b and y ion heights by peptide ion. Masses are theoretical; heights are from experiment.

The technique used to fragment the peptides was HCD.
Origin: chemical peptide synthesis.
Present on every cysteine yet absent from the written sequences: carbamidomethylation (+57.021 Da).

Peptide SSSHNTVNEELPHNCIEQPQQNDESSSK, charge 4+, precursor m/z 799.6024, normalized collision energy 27
147.11 1 y_1
175.07 1 b_2
234.14 3 y_2
307.63 1 b_6++
321.18 3 y_3
357.16 1 b_7++
383.66 1 y_7++
399.16 3 b_4
408.21 7 y_4
414.19 2 b_8++
447.69 2 y_8++
478.71 3 b_9++
511.72 2 y_9++
513.21 4 b_5
537.25 5 y_5
543.23 8 b_10++
560.25 100 y_10++
569.58 4 b_15+++
599.77 3 b_11++
607.27 1 b_16+++
614.25 5 b_6
624.28 2 y_11++
634.27 1 y_16+++
650.29 2 b_17+++
652.28 8 y_6
692.97 1 b_18+++
713.32 10 b_7
716.83 1 b_13++
725.32 1 b_19+++
766.32 22 y_7
773.85 3 b_14++
810.70 1 b_21+++
827.36 3 b_8
828.36 1 y_21+++
853.86 22 b_15++
882.38 1 y_15++
894.38 26 y_8
910.41 24 b_16++
956.41 4 b_9
974.93 39 b_17++
999.43 1 y_17++
1022.44 6 y_9
1038.96 58 b_18++
1085.45 9 b_10
1119.49 36 y_10
1120.50 17 y_19++
1151.51 3 b_20++
1198.53 11 b_11
1247.55 1 y_11
1376.59 1 y_12
1432.65 1 b_13
1546.69 1 b_14

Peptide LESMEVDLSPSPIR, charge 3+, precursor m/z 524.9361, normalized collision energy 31
175.12 20 y_1
243.13 26 b_2
285.17 14 y_5++
288.20 5 y_2
328.69 3 y_6++
330.17 9 b_3
385.26 11 y_3
461.21 4 b_4
472.29 12 y_4
569.34 100 y_5
590.25 8 b_5
656.37 44 y_6
689.32 5 b_6
769.46 11 y_7
804.34 15 b_7
884.48 18 y_8
917.43 3 b_8
983.55 6 y_9

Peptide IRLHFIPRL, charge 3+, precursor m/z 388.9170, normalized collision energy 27
132.10 2 y_1
193.13 2 y_3++
260.67 25 b_4++
270.19 5 b_2
288.20 2 y_2
334.21 22 b_5++
383.28 2 b_3
385.26 100 y_3
390.75 3 b_6++
391.74 2 y_6++
448.28 1 y_7++
498.34 29 y_4
520.34 71 b_4
526.33 5 y_8++
645.41 29 y_5
667.40 25 b_5
780.49 2 b_6

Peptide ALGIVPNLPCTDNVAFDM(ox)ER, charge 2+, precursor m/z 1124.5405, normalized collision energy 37
175.12 15 y_1
185.13 36 b_2
242.15 100 b_3
304.16 7 y_2
355.23 38 b_4
451.20 21 y_3
454.30 4 b_5
566.22 6 y_4
687.28 11 y_11++
713.29 10 y_5
735.80 11 y_12++
784.33 17 y_6
883.40 5 y_7
997.44 14 y_8
1213.52 5 y_10
1373.55 5 y_11
1470.60 22 y_12
1794.78 6 y_15